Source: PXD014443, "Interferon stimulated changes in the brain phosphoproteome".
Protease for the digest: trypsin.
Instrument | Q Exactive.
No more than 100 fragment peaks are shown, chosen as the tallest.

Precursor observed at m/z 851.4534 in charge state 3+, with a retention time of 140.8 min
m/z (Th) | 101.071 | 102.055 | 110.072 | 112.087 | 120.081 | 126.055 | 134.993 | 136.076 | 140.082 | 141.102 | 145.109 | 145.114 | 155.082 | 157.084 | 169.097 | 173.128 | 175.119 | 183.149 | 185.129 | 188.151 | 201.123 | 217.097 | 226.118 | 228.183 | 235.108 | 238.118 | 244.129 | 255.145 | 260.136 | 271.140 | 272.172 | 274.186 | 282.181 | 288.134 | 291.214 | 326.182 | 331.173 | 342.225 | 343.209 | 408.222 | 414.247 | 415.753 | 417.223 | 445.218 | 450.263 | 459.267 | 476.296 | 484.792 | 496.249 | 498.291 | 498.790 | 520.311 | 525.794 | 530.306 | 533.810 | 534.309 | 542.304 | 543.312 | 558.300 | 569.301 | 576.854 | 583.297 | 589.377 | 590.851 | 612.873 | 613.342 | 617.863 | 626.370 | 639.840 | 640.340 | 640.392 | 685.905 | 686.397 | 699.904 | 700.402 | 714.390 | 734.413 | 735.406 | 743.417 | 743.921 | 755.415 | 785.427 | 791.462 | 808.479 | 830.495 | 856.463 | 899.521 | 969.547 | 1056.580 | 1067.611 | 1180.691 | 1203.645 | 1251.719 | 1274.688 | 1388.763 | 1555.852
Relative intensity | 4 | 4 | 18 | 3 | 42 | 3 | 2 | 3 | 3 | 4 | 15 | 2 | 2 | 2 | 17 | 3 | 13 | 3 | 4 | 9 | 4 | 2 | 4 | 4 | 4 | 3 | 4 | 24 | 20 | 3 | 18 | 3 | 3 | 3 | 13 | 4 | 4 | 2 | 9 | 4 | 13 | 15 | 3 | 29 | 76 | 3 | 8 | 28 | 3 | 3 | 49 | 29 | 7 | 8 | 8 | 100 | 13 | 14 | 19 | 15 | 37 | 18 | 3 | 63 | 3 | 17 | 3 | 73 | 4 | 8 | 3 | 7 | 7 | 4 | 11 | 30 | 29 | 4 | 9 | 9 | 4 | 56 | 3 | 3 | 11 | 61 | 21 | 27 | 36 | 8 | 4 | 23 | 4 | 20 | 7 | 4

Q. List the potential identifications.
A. (itraq4)-DANIK(itraq4)S(ph)PALAFSLAATAQAAPR
Certainty: secure, 99%

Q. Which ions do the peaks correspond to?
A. y1 = 175.12, y2 = 272.17, y3 = 343.21, y4 = 414.25, y5 = 542.30, y6 = 613.34, y7 = 714.39, y8 = 785.43, y9 = 856.46, y10 = 969.55, y11 = 1056.58, y12 = 1203.65, y13 = 1274.69, y16 = 1555.85, b1 = 260.14, b2 = 331.17, b3 = 445.22, b4 = 558.30, b5 = 830.50, b5^2 = 415.75, b8^2 = 583.30, b9^2 = 639.84, y2-NH3 = 255.15, y3-NH3 = 326.18, b6-H3PO4 = 899.52, b6-H3PO4^2 = 450.26, b7-H3PO4^2 = 498.79, b8-H3PO4 = 1067.61, b8-H3PO4^2 = 534.31, b9-H3PO4 = 1180.69, b9-H3PO4^2 = 590.85, b10-H3PO4 = 1251.72, b10-H3PO4^2 = 626.37, b11-H3PO4^2 = 699.90, b12-H3PO4^2 = 743.42, a3 = 417.22, a4 = 530.31, internal PA-CO = 141.10, internal PA = 169.10, internal SL-CO = 173.13, internal AL = 185.13, internal SL = 201.12, internal FS-H2O = 217.10, internal AAT-H2O = 226.12, internal FS = 235.11, internal AAT = 244.13, internal AQA = 271.14, internal PAL = 282.18, Imm-Q = 101.07, Imm-R-NH3 = 112.09, Imm-F = 120.08, cleaved tag = 145.11, b12-H3PO4^2 isotope = 743.92

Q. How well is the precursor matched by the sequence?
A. Against the calculated m/z of 851.4541, the error is -0.8 ppm.

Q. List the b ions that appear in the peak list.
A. b1, b2, b3, b4, b5, b8 and b9.